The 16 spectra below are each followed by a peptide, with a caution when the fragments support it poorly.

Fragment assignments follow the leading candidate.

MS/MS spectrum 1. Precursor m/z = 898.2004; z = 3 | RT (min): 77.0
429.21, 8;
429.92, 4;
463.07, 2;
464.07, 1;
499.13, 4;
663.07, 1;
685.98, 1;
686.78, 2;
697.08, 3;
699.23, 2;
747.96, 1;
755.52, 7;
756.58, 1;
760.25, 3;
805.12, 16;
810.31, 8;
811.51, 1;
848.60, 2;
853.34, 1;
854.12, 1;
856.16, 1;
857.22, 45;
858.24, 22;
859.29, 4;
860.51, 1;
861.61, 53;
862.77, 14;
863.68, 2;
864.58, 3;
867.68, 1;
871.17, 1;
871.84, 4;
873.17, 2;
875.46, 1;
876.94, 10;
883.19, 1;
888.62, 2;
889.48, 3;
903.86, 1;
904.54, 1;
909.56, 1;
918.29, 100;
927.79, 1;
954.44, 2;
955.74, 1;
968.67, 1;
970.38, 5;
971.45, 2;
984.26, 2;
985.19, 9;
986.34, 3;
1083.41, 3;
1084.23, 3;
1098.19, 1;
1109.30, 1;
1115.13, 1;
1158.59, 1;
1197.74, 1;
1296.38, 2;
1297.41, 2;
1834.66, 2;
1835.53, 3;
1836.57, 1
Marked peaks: [(429.21, "y6^2"), (429.92, "b2"), (755.52, "b11^2"), (760.25, "y5"), (805.12, "b12^2"), (857.22, "y6"), (858.24, "y6 M+1"), (861.61, "b13^2"), (918.29, "b14^2"), (970.38, "y7"), (971.45, "y7 M+1"), (1083.41, "y8"), (1834.66, "b14")]
Best candidate: [+229.1629]-SLRPEVEQNNLVLIPPSLSK[+229.1629] picked at isotope +1 (prob. 0.99)
Formula: C115[13C]8H209N29[15N]2O35
Observed mass: 2691.579 Da (M+1 peak)
Residues whose order the peaks leave open: S1-L2, R3-L11, P16-K20

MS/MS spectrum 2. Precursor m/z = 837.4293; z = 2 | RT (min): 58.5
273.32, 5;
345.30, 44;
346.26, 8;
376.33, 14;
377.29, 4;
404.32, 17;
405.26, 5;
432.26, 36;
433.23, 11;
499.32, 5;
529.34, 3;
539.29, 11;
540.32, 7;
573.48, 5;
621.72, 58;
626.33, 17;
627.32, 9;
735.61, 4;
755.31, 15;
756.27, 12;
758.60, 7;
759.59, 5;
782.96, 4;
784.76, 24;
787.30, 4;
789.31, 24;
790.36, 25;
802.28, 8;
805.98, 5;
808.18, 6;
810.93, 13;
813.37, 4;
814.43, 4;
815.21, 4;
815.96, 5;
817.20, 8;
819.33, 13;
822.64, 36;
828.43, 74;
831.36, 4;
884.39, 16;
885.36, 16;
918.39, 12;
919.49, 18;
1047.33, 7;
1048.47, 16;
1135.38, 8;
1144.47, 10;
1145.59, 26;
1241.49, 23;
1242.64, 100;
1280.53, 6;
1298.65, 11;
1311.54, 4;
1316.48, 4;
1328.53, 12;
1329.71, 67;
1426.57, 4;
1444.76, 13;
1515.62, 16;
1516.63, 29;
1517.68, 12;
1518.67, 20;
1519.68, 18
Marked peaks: [(345.30, "b1"), (376.33, "y1"), (377.29, "y1 M+1"), (404.32, "a2"), (432.26, "b2"), (433.23, "b2 M+1"), (529.34, "b3"), (539.29, "y2"), (621.72, "y8^2"), (626.33, "b4 or y3"), (755.31, "b5"), (789.31, "y4"), (884.39, "b6"), (918.39, "y5"), (1144.47, "y7"), (1241.49, "y8"), (1280.53, "b9-17"), (1311.54, "y9-17"), (1328.53, "y9")]
Best candidate: [+229.1629]-DSPPEEYSYK[+229.1629] picked at isotope +1 (prob. 0.99)
Formula: C70[13C]8H115N13[15N]2O25
Observed mass: 1672.844 Da (M+1 peak)
Residues whose order the peaks leave open: P4-E5, Y7-S8

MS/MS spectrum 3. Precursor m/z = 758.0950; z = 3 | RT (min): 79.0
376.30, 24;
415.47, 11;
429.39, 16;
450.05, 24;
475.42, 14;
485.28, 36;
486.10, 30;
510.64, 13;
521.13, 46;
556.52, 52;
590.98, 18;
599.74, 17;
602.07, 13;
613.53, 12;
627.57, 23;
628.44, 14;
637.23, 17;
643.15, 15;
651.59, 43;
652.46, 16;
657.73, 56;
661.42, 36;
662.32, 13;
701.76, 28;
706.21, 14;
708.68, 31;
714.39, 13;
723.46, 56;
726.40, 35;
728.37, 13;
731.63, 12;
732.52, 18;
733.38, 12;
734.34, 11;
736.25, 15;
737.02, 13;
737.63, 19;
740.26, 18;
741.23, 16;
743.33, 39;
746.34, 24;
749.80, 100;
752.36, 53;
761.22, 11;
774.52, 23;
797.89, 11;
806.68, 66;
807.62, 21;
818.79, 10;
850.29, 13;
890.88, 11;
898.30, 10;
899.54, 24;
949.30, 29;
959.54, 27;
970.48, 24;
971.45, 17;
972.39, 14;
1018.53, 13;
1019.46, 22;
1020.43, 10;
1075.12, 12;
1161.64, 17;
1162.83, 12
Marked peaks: [(376.30, "y1"), (475.42, "y2"), (485.28, "b7^2"), (521.13, "b8^2"), (556.52, "b9^2"), (590.98, "b10-18^2"), (599.74, "b10^2"), (657.73, "b11^2"), (661.42, "y4"), (662.32, "y4 M+1"), (749.80, "b13^2"), (752.36, "precursor-18^3"), (774.52, "y5"), (806.68, "b14^2"), (899.54, "b16^2"), (949.30, "b17^2"), (959.54, "y7"), (1161.64, "y9"), (1162.83, "y9 M+1")]
Best candidate: [+229.1629]-GYTPLHAAASN[+0.9840]GQISVVK[+229.1629] (prob. 0.98)
Formula: C96[13C]8H168N24[15N]2O30
Observed mass: 2271.263 Da
Residues whose order the peaks leave open: G1-A7, G12-Q13, S15-V16

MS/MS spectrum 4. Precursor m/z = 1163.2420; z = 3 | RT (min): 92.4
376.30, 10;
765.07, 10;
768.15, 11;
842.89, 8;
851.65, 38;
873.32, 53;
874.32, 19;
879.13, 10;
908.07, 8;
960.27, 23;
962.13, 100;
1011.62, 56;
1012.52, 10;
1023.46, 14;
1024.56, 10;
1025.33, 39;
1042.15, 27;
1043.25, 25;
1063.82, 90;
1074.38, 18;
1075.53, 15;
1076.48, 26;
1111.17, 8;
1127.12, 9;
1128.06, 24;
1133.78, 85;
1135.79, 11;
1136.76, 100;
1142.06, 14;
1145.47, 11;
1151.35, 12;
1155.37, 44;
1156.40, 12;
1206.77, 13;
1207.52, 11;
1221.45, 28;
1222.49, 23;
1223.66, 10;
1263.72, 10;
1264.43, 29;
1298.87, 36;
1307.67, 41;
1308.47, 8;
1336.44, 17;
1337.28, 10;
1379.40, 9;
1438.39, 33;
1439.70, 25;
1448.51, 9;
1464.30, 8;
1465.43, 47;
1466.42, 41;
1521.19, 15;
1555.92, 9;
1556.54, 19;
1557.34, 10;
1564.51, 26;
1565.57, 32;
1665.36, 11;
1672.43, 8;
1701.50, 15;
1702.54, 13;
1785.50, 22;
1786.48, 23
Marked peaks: [(765.07, "b4"), (851.65, "y13^2"), (873.32, "y6"), (874.32, "y6 M+1"), (879.13, "b5"), (960.27, "y7"), (962.13, "b14^2"), (1011.62, "b15^2"), (1025.33, "y16^2"), (1042.15, "b6"), (1074.38, "y8"), (1075.53, "y8 M+1"), (1133.78, "b17^2"), (1155.37, "b7"), (1156.40, "b7 M+1"), (1206.77, "b18^2"), (1221.45, "y9"), (1222.49, "y9 M+1"), (1264.43, "b19^2"), (1298.87, "b20-18^2 or b20-17^2"), (1307.67, "b20^2"), (1336.44, "y10"), (1337.28, "y10 M+1"), (1438.39, "b10"), (1448.51, "y11-17"), (1464.30, "b23^2"), (1465.43, "y11"), (1466.42, "y11 M+1"), (1556.54, "b25^2 or y25-17^2"), (1564.51, "y12"), (1565.57, "y12 M+1"), (1672.43, "b12"), (1701.50, "y13"), (1702.54, "y13 M+1"), (1785.50, "b13"), (1786.48, "b13 M+1")]
Best candidate: [+229.1629]-ENYENYIPADSFIHVEDFNSPSELAK[+229.1629] picked at isotope +1 (prob. 0.95)
Formula: C152[13C]8H234N34[15N]2O51
Observed mass: 3486.704 Da (M+1 peak)
Residues whose order the peaks leave open: E1-E4, P8-D10, S11-F12, P21-E23, L24-K26

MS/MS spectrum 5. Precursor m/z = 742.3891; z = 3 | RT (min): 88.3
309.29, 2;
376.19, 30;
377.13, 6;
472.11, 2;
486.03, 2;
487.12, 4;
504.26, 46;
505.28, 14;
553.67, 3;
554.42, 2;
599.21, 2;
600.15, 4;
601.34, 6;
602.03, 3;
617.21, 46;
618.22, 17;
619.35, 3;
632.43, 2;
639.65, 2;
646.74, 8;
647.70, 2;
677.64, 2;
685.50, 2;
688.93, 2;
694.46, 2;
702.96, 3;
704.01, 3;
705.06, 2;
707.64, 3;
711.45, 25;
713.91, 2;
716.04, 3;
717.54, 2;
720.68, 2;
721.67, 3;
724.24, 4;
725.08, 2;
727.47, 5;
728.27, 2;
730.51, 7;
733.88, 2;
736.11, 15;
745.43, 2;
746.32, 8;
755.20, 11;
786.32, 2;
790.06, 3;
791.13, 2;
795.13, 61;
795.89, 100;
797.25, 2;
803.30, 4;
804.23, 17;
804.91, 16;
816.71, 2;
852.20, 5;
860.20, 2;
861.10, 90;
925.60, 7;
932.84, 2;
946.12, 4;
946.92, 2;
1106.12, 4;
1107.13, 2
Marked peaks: [(376.19, "y1"), (377.13, "y1 M+1"), (472.11, "b2"), (504.26, "y2"), (505.28, "y2 M+1"), (553.67, "b7^2"), (617.21, "y3"), (618.22, "y3 M+1"), (639.65, "y8^2"), (646.74, "b8^2"), (711.45, "b9^2"), (736.11, "precursor-18^3"), (746.32, "b10-18^2 or b10-17^2"), (755.20, "b10^2"), (795.13, "b11-18^2"), (803.30, "y5"), (804.23, "b11^2"), (861.10, "b12^2")]
Best candidate: [+229.1629]-LETMNQC[+57.0215]WESVLQK[+229.1629] picked at isotope +1 (prob. 0.99)
Formula: C91[13C]8H160N22[15N]2O29S2
Observed mass: 2224.145 Da (M+1 peak)
Residues whose order the peaks leave open: L1-E2, T3-Q6

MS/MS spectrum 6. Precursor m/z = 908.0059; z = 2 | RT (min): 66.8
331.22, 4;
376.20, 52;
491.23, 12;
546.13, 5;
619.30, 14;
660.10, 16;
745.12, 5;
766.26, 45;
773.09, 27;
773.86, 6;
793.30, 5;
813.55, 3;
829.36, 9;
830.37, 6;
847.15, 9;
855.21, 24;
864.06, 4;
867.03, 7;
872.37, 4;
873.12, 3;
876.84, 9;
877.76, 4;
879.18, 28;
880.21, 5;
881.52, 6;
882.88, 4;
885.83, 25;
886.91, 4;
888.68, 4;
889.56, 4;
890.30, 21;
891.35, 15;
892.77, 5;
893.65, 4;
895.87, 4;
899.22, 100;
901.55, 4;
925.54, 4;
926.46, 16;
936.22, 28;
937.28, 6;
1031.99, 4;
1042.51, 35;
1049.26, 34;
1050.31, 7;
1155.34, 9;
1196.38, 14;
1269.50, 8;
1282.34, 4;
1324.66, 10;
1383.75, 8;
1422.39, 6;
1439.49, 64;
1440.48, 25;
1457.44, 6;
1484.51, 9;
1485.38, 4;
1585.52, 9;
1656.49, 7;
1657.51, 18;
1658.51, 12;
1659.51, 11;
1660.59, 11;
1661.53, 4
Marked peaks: [(331.22, "b1"), (376.20, "y1"), (491.23, "y2"), (546.13, "b3"), (619.30, "y3"), (660.10, "b4"), (745.12, "a5"), (766.26, "y4"), (773.09, "b5"), (879.18, "y5"), (880.21, "y5 M+1"), (899.22, "precursor-18^2"), (936.22, "b6"), (937.28, "b6 M+1"), (1042.51, "y6"), (1049.26, "b7"), (1050.31, "b7 M+1"), (1155.34, "y7"), (1196.38, "b8"), (1269.50, "y8"), (1324.66, "b9"), (1383.75, "y9"), (1422.39, "b10-17"), (1439.49, "b10"), (1440.48, "b10 M+1"), (1484.51, "y10"), (1485.38, "y10 M+1")]
Best candidate: [+229.1629]-TTNNLYIFQDK[+229.1629] (prob. 0.99)
Formula: C77[13C]8H133N17[15N]2O24
Observed mass: 1813.997 Da
Specificity: one end was not made by the enzyme
Residues whose order the peaks leave open: none

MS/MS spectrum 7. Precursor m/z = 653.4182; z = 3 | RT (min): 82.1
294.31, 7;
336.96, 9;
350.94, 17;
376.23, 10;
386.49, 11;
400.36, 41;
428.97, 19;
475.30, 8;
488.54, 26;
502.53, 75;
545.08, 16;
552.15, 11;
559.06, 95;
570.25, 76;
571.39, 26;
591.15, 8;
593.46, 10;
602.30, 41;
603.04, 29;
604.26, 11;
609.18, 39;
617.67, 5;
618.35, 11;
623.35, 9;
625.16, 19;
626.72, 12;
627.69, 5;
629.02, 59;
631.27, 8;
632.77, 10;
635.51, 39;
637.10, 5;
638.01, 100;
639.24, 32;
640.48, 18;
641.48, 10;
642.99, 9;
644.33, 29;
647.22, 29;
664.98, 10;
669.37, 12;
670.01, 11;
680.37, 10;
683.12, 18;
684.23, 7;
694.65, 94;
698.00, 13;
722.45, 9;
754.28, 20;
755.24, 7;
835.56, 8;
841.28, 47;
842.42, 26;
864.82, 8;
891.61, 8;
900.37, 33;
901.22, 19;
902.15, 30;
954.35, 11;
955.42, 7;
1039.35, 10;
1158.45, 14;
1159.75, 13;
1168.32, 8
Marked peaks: [(294.31, "b1^2"), (350.94, "b2^2"), (400.36, "b3^2"), (428.97, "b4^2"), (502.53, "b5^2"), (552.15, "y5-18"), (559.06, "b6^2 or a1"), (570.25, "y5"), (571.39, "y5 M+1"), (593.46, "b7-18^2"), (602.30, "b7^2"), (629.02, "y12^2 or b8-18^2"), (638.01, "b8^2"), (647.22, "precursor-18^3"), (683.12, "y6"), (684.23, "y6 M+1"), (694.65, "b9^2"), (754.28, "y7"), (755.24, "y7 M+1"), (835.56, "b12^2"), (841.28, "y8"), (842.42, "y8 M+1"), (954.35, "y9"), (955.42, "y9 M+1"), (1158.45, "y11")]
Best candidate: [+229.1629]-K[+229.1629]LVGFISAIPANIR picked at isotope +1 (prob. 0.99)
Formula: C86[13C]8H159N21[15N]2O21
Observed mass: 1957.233 Da (M+1 peak)
Residues whose order the peaks leave open: P10-N12, I13-R14

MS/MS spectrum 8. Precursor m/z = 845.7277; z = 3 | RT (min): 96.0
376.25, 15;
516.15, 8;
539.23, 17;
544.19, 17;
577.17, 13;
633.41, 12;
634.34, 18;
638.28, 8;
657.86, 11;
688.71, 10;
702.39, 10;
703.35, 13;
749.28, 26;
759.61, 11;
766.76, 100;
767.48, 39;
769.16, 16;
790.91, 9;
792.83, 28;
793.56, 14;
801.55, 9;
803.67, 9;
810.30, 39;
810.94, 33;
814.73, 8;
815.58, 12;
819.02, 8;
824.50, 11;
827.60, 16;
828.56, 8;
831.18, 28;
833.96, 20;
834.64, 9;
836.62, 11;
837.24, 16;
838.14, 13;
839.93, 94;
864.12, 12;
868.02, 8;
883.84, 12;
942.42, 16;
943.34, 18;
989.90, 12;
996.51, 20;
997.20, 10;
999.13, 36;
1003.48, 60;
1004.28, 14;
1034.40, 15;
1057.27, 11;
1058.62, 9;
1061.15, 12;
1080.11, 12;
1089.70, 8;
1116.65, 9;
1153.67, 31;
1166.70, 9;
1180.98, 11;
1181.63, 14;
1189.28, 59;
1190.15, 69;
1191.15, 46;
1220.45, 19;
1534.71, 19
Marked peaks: none
Best candidate: not identified
Observed mass: 2534.161 Da

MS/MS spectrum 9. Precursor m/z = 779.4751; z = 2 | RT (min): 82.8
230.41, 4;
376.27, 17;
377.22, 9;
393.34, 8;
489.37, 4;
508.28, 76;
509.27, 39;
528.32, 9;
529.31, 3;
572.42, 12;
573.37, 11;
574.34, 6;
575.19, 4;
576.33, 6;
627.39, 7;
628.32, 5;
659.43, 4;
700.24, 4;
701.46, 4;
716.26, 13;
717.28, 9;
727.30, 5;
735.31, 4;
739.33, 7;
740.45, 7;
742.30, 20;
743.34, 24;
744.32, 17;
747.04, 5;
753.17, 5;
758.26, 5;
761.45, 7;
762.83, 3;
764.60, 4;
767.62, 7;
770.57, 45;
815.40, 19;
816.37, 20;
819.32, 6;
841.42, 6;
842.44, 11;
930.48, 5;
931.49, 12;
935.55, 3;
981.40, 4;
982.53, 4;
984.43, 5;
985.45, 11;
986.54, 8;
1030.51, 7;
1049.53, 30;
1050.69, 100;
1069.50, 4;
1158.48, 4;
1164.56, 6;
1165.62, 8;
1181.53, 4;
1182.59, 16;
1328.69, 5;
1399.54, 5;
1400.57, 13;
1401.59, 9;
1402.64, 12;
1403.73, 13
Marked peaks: [(376.27, "y1"), (528.32, "b3"), (529.31, "b3 M+1"), (572.42, "y3"), (627.39, "b4"), (659.43, "y4"), (716.26, "y5"), (742.30, "b5"), (815.40, "y6"), (841.42, "b6"), (930.48, "y7"), (985.45, "b8"), (986.54, "b8 M+1"), (1164.56, "b10-17"), (1181.53, "b10")]
Best candidate: [+229.1629]-GLQVDVGSPVK[+229.1629] picked at isotope +1 (prob. 0.99)
Formula: C64[13C]8H123N15[15N]2O20
Observed mass: 1556.936 Da (M+1 peak)
Residues whose order the peaks leave open: G1-Q3, P9-V10

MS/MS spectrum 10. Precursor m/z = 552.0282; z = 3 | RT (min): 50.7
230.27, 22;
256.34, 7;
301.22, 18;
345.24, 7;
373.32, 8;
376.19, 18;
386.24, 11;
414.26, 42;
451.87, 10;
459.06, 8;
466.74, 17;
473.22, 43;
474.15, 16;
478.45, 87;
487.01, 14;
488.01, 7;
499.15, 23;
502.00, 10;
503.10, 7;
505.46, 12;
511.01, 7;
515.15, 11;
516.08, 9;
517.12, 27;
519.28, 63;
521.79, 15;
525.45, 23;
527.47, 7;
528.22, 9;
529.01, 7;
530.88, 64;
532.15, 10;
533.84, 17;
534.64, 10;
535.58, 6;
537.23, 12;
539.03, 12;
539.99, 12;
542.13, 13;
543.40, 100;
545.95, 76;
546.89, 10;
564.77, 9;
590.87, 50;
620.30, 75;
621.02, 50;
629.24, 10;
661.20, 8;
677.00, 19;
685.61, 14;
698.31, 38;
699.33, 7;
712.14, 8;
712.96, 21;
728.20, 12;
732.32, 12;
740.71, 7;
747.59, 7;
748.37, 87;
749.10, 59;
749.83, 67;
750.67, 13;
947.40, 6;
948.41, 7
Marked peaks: [(301.22, "b1 or y3^2"), (376.19, "y1"), (386.24, "a2"), (414.26, "b2"), (451.87, "y8^3"), (473.22, "y2"), (474.15, "y2 M+1"), (478.45, "b5^2"), (528.22, "y5^2"), (545.95, "precursor-18^3"), (590.87, "b7^2"), (620.30, "y7^2"), (677.00, "y8^2"), (698.31, "y4"), (699.33, "y4 M+1")]
Best candidate: [+229.1629]-AIPSK[+229.1629]PQPK[+229.1629] picked at isotope +1 (prob. 0.99)
Formula: C68[13C]12H136N15[15N]3O18
Observed mass: 1653.063 Da (M+1 peak)
Residues whose order the peaks leave open: P3-S4, P6-Q7

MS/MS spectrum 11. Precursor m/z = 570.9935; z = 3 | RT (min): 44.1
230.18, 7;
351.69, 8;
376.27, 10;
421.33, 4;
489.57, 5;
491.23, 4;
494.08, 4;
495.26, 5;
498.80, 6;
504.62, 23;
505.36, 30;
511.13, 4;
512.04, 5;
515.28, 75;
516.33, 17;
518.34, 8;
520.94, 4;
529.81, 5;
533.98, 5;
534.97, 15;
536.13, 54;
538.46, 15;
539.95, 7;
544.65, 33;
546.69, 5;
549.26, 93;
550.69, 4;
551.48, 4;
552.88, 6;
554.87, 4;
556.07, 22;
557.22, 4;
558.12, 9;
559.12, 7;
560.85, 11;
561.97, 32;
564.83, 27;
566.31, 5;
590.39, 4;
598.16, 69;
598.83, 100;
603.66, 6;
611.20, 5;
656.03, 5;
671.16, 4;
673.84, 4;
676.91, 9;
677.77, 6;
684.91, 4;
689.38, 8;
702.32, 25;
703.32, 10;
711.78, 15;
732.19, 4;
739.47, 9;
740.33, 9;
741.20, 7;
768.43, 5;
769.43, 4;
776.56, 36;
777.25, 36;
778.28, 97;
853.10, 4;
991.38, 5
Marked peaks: [(376.27, "y1"), (504.62, "b7^2 or y2"), (515.28, "b3"), (516.33, "b3 M+1"), (554.87, "y7^2"), (564.83, "precursor-18^3"), (598.83, "y8^2"), (656.03, "y9^2"), (689.38, "b5"), (702.32, "y4"), (703.32, "y4 M+1")]
Best candidate: [+229.1629]-GIDSSYRPTQK[+229.1629] picked at isotope +1 (prob. 0.99)
Formula: C69[13C]8H126N18[15N]2O23
Observed mass: 1709.959 Da (M+1 peak)
Residues whose order the peaks leave open: G1-I2, Y6-R7, P8-Q10

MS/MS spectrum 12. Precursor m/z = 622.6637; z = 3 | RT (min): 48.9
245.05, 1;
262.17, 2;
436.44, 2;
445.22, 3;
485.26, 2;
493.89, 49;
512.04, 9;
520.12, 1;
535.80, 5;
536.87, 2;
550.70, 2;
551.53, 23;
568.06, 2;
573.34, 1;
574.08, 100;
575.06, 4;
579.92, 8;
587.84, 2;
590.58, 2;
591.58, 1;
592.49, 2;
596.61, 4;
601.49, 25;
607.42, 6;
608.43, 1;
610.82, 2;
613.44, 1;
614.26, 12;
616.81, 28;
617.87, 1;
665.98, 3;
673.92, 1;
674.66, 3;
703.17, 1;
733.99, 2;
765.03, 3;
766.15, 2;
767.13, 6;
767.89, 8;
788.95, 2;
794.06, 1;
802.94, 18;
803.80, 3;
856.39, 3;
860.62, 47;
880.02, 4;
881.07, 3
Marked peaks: [(493.89, "b4^2"), (512.04, "b9^3"), (551.53, "b5^2"), (574.08, "b11^3"), (616.81, "precursor-18^3"), (665.98, "y6"), (765.03, "y7"), (766.15, "y7 M+1"), (767.89, "b9^2"), (802.94, "b10^2"), (860.62, "b11^2"), (880.02, "y8"), (881.07, "y8 M+1")]
Best candidate: [+229.1629]-RK[+229.1629]QN[+0.9840]DVFGEADQ (prob. 0.90)
Formula: C74[13C]8H130N20[15N]2O27
Observed mass: 1864.969 Da
Residues whose order the peaks leave open: R1-N4, F7-E9

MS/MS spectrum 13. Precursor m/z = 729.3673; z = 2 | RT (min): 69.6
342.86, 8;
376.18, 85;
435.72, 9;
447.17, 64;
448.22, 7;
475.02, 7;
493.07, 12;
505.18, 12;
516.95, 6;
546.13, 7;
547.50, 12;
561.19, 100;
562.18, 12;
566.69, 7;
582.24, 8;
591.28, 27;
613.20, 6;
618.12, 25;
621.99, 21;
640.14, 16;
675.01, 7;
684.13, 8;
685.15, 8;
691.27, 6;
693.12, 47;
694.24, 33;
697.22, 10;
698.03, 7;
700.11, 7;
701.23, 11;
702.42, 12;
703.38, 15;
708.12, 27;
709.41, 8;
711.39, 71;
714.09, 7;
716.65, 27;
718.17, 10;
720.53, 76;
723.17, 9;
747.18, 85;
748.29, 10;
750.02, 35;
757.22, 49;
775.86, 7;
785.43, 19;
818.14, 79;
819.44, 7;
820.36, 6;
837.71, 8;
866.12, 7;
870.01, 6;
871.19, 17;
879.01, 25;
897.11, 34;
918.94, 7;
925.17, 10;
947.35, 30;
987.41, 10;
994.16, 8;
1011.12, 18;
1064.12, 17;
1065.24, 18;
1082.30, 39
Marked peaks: [(376.18, "y1"), (447.17, "y2"), (448.22, "y2 M+1"), (493.07, "b4-18"), (561.19, "y3"), (562.18, "y3 M+1"), (591.28, "y8^2"), (621.99, "b5-18"), (640.14, "b5"), (693.12, "b6-18"), (711.39, "b6"), (720.53, "precursor-18^2"), (747.18, "y4"), (748.29, "y4 M+1"), (818.14, "y5"), (897.11, "b7"), (947.35, "y6"), (994.16, "b8-17"), (1011.12, "b8"), (1065.24, "b9-17"), (1082.30, "b9")]
Best candidate: EFSFEAWNAK[+229.1629] (prob. 0.99)
Formula: C66[13C]4H97N14[15N]O19
Observed mass: 1456.720 Da
Residues whose order the peaks leave open: E1-F2, S3-F4

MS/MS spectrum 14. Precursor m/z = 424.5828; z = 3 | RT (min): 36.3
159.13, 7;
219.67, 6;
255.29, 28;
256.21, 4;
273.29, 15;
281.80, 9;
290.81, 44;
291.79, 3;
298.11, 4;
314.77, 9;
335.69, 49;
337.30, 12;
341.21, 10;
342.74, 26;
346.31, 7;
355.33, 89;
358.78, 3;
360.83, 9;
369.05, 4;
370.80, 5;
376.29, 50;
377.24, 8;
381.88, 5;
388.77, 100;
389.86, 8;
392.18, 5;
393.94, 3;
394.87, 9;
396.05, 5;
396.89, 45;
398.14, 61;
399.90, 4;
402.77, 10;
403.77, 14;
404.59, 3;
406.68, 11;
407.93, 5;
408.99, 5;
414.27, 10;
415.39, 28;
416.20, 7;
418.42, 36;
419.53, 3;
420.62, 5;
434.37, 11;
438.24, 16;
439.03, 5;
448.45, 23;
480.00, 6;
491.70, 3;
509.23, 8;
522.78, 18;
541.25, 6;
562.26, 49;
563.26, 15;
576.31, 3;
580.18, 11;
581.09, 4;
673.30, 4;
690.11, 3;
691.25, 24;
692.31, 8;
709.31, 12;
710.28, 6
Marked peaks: [(159.13, "imm(W)"), (255.29, "b3^2"), (281.80, "y2^2 or b4-18^2"), (290.81, "b4^2"), (355.33, "b5^2"), (376.29, "y1"), (377.24, "y1 M+1"), (381.88, "y4^2"), (418.42, "precursor-18^3"), (438.24, "b2"), (448.45, "b6^2"), (509.23, "b3"), (562.26, "y2"), (563.26, "y2 M+1"), (580.18, "b4"), (581.09, "b4 M+1"), (673.30, "y3-18"), (691.25, "y3"), (692.31, "y3 M+1"), (709.31, "b5"), (710.28, "b5 M+1")]
Best candidate: [+229.1629]-AHAAEWK[+229.1629] picked at isotope +1 (prob. 0.95)
Formula: C53[13C]8H93N13[15N]2O14
Observed mass: 1270.727 Da (M+1 peak)
Residues whose order the peaks leave open: A1-H2

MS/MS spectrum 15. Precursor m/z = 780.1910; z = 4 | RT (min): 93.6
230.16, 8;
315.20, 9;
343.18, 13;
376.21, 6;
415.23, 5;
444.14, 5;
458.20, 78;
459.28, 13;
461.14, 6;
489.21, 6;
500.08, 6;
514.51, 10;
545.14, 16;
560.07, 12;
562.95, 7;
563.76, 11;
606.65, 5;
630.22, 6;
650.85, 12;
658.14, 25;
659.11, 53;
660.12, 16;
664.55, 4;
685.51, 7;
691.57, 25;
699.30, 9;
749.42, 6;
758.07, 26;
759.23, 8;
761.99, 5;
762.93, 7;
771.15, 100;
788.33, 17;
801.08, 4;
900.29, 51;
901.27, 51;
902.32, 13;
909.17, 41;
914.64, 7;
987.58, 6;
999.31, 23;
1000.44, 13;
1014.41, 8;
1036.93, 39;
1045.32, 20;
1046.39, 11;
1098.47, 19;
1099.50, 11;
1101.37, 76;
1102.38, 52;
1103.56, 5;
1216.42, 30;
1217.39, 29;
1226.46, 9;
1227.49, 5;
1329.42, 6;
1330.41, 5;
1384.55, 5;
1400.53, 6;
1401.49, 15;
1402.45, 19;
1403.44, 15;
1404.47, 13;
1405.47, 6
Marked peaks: [(376.21, "y1"), (489.21, "y2"), (650.85, "b10^2"), (699.30, "y4"), (788.33, "b13-18^2"), (909.17, "y15^2"), (987.58, "b17-18^2"), (1036.93, "y18^2"), (1045.32, "b18^2 or b7"), (1101.37, "y19^2")]
Best candidate: [+229.1629]-TQLWASEPGTPPVPTSLPSQNPILK[+229.1629] picked at isotope +1 (prob. 0.98)
Formula: C137[13C]8H232N32[15N]2O41
Observed mass: 3116.735 Da (M+1 peak)
Residues whose order the peaks leave open: T1-S6, P8-T10, P11-N21, P22-I23

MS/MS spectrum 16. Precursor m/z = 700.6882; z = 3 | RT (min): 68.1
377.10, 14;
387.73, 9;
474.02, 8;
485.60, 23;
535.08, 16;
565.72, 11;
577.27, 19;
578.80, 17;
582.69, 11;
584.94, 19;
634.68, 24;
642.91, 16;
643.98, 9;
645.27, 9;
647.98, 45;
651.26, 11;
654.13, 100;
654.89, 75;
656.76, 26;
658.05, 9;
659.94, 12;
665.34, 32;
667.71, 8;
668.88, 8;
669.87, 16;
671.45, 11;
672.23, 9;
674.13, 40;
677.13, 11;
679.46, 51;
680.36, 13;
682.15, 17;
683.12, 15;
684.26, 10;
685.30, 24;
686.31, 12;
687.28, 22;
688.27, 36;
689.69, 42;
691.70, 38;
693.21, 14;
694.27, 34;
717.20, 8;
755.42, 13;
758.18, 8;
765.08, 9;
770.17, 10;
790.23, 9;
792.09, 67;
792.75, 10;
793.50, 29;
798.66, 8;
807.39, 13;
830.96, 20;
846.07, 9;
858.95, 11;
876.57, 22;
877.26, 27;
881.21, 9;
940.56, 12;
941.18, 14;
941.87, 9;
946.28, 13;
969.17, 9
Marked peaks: none
Best candidate: no confident match
Observed mass: 2099.043 Da

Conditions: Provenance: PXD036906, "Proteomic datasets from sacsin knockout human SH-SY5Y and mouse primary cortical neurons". The material is from Mus musculus. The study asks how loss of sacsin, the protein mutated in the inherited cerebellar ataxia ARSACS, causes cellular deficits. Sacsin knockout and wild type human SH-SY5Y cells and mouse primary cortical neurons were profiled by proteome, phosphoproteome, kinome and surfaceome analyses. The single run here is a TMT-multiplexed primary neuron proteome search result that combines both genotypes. The digestion used trypsin. Fragmentation type: CID. Expect fragment mass errors of up to 0.5 m/z.